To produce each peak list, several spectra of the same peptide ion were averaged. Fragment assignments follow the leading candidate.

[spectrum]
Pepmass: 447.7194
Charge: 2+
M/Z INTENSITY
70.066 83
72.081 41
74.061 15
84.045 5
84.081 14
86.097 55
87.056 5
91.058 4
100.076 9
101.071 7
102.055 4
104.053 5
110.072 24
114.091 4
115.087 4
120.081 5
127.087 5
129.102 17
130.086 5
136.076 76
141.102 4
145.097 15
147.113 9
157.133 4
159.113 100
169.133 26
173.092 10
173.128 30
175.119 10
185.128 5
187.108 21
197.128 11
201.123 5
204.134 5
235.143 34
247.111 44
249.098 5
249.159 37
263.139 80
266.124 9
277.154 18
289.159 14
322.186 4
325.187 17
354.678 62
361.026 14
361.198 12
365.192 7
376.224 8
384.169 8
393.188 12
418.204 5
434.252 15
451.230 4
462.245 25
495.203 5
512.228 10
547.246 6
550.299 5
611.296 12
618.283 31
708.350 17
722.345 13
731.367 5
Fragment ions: 84.045 imm(E-H2O), 86.097 imm(L/I), 102.055 imm(E), 136.076 imm(Y), 175.119 y1+, 249.159 a2+, 277.154 b2+, 289.159 y3+, 418.204 y4+, 547.246 y5+, 618.283 y6+, 731.367 y7+
Putative peptide: YLAEEGGR
Confidence: very strong
Could also be: nothing close
Bonds covered: 6 of 7; Source protein: Protease 7 (ompT, P09169); Location: 50-57; Order not shown by the fragments: none

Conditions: The sample was obtained from Escherichia coli. The fragmentation method was HCD.